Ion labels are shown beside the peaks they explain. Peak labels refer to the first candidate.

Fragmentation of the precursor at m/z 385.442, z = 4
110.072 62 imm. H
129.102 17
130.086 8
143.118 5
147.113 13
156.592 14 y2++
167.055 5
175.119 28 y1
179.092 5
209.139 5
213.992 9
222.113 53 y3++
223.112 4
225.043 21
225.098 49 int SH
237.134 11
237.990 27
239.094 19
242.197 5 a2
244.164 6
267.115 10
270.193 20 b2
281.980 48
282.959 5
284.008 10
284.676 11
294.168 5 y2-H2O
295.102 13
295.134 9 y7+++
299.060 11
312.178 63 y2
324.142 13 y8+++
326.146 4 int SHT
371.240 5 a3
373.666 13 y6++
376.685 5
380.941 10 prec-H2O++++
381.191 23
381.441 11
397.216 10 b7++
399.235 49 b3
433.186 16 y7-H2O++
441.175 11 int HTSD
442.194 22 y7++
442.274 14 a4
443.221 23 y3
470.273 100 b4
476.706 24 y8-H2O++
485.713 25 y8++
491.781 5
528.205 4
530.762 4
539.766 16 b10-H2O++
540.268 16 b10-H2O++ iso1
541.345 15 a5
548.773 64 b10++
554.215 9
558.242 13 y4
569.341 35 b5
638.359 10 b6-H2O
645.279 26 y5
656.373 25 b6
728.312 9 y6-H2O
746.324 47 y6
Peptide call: RLEAVSHTSDMHR
Probability correct: 0.99
Modifications: none | Explained intensity: 74% | Bond coverage: 11 of 12 | From protein: Adenylyl cyclase-associated protein 1 (CAP1, Q01518) | Residues: 17-29 | Precursor neutral mass: 1537.739 Da | Residues the ladder does not order: R1-L2

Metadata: Source species: Homo sapiens. Fragmentation: HCD.